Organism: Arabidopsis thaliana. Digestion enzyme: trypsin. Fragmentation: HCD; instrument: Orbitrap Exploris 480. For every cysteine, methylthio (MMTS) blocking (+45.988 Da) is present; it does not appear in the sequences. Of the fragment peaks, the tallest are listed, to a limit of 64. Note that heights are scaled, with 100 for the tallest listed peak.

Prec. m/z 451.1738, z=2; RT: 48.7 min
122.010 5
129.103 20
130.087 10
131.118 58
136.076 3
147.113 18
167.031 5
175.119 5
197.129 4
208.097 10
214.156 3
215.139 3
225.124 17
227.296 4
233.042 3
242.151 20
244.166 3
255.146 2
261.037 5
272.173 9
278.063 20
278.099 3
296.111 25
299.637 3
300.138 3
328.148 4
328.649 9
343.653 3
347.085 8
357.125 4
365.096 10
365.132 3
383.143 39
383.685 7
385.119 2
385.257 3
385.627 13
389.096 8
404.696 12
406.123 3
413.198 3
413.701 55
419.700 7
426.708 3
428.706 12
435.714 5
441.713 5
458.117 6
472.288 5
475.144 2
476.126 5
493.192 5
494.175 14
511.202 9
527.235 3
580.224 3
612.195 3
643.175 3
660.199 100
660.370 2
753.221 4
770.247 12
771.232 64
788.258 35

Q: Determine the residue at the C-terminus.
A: The residue is lysine (K).

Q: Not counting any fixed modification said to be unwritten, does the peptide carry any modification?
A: None to report.

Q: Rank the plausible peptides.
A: LQCQSCK, 99%

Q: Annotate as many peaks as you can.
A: 147.11 (y1+), 296.11 (y2+), 383.14 (y3+), 511.20 (y4+), 660.20 (y5+), 788.26 (y6+), 242.15 (b2+), 129.10 (y1-H2O+), 130.09 (y1-NH3+), 278.10 (y2-H2O+), 365.13 (y3-H2O+), 493.19 (y4-H2O+), 494.18 (y4-NH3+), 643.18 (y5-NH3+), 770.25 (y6-H2O+), 771.23 (y6-NH3+), 385.63 (y6-H2O++), 225.12 (b2-NH3+), 214.16 (a2+), 278.06 (int. QC), 347.09 (int. CQS-H2O), 365.10 (int. CQS), 406.12 (int. QCQ)